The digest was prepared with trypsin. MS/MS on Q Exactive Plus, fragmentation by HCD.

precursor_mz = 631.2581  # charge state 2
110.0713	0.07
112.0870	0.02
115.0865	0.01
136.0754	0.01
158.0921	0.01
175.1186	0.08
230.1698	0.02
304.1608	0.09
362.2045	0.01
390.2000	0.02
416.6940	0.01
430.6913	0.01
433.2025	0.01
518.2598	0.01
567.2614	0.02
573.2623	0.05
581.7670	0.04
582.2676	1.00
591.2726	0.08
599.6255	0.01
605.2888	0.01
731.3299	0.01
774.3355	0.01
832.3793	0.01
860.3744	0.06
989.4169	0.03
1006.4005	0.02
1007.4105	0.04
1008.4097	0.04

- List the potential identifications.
  [TMT6plex]-C[Carbamidomethyl]QSGS[Phospho]EER (fairly high, 95%)

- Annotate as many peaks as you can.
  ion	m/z
y1	175.12
y2	304.16
y3	433.20
b1	390.20
b2	518.26
b3	605.29
y1-NH3	158.09
y7-H3PO4	774.34
b5-H3PO4	731.33
b6-H3PO4	860.37
b7-H3PO4	989.42
a1	362.20
prec-H3PO4(2+)	582.27
immonium R-NH3	112.09
tag ion	230.17